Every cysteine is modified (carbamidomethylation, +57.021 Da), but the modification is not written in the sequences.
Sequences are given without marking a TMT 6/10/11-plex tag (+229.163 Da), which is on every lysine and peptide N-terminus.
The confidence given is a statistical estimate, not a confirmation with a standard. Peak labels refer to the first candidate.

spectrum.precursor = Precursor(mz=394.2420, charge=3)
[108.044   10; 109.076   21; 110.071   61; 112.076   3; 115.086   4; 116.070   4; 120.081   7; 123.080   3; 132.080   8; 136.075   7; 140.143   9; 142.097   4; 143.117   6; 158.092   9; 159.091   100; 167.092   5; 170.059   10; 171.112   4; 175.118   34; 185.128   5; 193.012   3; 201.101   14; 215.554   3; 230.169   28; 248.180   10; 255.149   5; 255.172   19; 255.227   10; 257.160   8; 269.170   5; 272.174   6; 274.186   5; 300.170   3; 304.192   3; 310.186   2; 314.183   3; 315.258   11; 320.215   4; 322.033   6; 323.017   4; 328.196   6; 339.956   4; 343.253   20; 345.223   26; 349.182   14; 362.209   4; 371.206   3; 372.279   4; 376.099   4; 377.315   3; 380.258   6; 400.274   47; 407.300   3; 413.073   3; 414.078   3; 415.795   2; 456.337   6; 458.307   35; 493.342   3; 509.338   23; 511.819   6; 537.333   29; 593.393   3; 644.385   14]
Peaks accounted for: 175.12 (y1 +R) | 274.19 (y2 +V) | 345.22 (y3 +A) | 458.31 (y4 +L) | 644.39 (y5 +W) | 343.25 (b1 +L) | 400.27 (b2 +G) | 537.33 (b3 +H) | 269.17 (b3²⁺) | 362.21 (b4²⁺ +W) | 158.09 (y1-NH3) | 257.16 (y2-NH3) | 328.20 (y3-NH3) | 314.18 (y5-NH3²⁺) | 315.26 (a1) | 372.28 (a2) | 509.34 (a3) | 143.12 (internal AV-CO) | 171.11 (internal AV) | 185.13 (internal LA) | 272.17 (internal WL-CO) | 300.17 (internal WL) | 371.21 (internal WLA) | 110.07 (imm H) | 159.09 (imm W) | 230.17 (cleaved tag)
Possible peptides:
1) LGHWLAVR, probability 99%
PTMs: only the fixed ones
Monoisotopic mass: 1179.7080 Da
Precursor error: -3.2 ppm
Source protein: Tight junction protein 2 (Tjp2, Q9Z0U1)
Position in protein: 622-629
Protein's organism: Mus musculus

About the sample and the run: Organism: Mus musculus. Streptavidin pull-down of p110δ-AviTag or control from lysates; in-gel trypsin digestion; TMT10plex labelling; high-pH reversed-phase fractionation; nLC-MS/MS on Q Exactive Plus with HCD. Recorded for this sample: material: CD4+ T cell blasts; extract: streptavidin affinity purification; mixed: p110δ-AviTag vs control pull-down, unstimulated vs TCR-stimulated. Protein cleavage by trypsin. MS2 spectra: HCD, acquired on Q Exactive Plus.